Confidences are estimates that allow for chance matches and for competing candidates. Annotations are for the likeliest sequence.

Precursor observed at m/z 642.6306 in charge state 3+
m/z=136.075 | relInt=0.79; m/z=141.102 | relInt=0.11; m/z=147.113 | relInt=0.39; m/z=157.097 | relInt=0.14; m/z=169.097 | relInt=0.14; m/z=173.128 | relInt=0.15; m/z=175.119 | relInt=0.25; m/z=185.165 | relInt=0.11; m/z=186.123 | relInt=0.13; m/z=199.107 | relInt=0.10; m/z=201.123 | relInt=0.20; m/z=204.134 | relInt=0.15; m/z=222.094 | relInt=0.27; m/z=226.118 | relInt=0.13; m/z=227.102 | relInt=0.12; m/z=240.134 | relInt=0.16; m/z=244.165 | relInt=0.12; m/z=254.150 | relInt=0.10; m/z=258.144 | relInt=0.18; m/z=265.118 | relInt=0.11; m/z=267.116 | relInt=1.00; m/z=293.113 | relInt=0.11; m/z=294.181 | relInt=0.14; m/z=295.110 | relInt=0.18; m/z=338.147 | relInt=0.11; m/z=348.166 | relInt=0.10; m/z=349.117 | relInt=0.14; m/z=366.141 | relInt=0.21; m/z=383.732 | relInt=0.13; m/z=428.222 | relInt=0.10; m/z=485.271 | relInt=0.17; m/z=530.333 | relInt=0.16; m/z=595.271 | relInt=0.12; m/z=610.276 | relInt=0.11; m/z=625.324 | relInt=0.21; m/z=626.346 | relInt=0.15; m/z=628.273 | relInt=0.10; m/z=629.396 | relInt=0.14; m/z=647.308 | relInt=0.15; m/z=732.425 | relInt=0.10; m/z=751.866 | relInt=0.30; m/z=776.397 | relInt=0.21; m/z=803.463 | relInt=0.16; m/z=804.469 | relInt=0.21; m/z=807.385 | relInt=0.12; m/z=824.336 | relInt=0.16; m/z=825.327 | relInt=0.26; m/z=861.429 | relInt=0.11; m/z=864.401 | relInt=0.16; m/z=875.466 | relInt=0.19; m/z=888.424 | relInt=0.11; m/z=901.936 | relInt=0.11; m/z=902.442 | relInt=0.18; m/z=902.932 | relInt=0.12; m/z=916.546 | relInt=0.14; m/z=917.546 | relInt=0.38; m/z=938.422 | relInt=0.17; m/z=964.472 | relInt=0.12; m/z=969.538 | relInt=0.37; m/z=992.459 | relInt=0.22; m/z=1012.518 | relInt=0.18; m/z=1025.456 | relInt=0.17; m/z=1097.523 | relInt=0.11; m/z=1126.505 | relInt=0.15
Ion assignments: 267.116 a(2), 136.075 imm. Y, 147.113 y(1), 751.866 y(12)^2, 776.397 y(6), 875.466 y(7), 295.110 b(2), 258.144 y(2)-NH3, 1012.518 y(8), 807.385 y(13)-H2O^2, 628.273 int PETYH
Putative peptide: MYEPETYHVIQEMQK - strong, 90%
Formula: C85H128N20O27S2
Share of listed intensity explained: 31%
Bond coverage: 6 of 14
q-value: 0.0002
Taxon: Saccharomyces cerevisiae
Measured neutral mass: 1924.870 Da

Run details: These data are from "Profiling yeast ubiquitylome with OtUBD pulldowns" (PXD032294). Sample species: Saccharomyces cerevisiae. Recorded for this sample: material: whole cell lysate, affinity pulldown eluate; medium: YPD; time: mid-exponential phase. Digestion: trypsin. The data come from Q Exactive.